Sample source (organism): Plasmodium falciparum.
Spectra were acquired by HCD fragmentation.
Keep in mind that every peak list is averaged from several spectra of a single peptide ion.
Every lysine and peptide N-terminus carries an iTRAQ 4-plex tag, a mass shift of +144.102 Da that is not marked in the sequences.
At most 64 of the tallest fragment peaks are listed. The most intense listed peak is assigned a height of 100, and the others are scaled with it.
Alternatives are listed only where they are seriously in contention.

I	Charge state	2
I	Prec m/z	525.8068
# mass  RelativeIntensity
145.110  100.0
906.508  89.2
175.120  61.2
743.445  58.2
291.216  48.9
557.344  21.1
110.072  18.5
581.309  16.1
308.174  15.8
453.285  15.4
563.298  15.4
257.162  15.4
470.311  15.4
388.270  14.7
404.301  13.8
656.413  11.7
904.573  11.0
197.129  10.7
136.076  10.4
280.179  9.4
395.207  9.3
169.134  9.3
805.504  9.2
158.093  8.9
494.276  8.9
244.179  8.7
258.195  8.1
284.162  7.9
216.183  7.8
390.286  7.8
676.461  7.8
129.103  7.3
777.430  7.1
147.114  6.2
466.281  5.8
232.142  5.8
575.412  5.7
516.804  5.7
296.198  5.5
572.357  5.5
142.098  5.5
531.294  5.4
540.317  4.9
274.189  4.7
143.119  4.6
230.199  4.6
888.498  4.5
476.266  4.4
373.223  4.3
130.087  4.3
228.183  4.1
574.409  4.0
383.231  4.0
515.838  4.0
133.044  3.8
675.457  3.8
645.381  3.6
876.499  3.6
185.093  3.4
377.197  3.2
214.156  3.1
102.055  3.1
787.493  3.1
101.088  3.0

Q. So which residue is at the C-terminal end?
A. R = arginine.

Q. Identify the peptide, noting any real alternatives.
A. YSVSPVVR
How sure: 0.99
Other contenders: none close

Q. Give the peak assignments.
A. cleaved tag at 145.110, y1 at 175.120, y7 at 743.445, y5 at 557.344, b4 at 581.309, b1 at 308.174, y4-17 at 453.285, b4-18 at 563.298, y2-17 at 257.162, y4 at 470.311, y6 at 656.413, internal-PV at 197.129, Y immonium at 136.076, a1 at 280.179, b2 at 395.207, internal-PV-28 at 169.134, y1-17 at 158.093, b3 at 494.276, internal-VSP at 284.162, b6 at 777.430, a3 at 466.281, parent-18^2 at 516.804, internal-PVV at 296.198, y5-17 at 540.317, y2 at 274.189, b3-18 at 476.266, internal-VSPV at 383.231, b7 at 876.499, internal-SP at 185.093, b2-18 at 377.197

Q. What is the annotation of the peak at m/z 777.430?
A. m/z 777.430 = b6; the first 6 residues (YSVSPV), charge 1+.